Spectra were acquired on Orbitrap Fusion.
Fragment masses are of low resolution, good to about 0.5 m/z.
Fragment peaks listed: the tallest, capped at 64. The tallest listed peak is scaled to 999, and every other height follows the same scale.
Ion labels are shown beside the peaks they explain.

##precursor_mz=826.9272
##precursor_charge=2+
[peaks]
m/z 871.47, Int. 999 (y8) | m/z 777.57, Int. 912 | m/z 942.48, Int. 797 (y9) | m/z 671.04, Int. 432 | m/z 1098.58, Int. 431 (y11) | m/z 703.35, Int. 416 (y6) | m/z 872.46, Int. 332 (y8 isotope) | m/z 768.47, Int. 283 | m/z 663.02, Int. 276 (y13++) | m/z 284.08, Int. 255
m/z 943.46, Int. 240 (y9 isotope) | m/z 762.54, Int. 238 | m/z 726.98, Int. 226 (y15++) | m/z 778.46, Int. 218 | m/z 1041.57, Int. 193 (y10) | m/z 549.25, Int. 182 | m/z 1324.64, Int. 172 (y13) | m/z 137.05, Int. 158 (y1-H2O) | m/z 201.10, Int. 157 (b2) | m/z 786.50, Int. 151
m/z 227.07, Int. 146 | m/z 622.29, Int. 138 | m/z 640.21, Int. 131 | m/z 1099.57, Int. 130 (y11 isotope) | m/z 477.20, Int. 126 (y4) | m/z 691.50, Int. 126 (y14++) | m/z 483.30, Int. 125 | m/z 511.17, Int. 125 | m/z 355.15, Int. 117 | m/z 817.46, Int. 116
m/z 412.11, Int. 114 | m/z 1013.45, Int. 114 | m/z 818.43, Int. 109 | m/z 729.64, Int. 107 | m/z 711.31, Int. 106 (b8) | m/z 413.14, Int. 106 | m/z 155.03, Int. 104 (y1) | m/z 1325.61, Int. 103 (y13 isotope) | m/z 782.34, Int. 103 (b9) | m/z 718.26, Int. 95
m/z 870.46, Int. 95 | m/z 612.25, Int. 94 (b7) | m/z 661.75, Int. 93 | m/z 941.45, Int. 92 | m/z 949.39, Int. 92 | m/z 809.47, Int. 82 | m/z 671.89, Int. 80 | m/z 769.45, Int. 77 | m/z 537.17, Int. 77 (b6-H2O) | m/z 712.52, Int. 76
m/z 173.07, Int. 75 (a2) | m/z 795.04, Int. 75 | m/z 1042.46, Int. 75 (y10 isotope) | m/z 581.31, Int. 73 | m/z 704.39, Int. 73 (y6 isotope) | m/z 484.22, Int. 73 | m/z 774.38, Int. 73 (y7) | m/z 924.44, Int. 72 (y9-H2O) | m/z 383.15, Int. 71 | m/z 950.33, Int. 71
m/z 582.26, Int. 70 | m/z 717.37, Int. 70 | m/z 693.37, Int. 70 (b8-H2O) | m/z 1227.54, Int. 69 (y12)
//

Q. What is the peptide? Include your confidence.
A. AEAGPEGVAPAPEGEK[Label:13C(6)15N(2)]K[Label:13C(6)15N(2)]
Match probability: 99%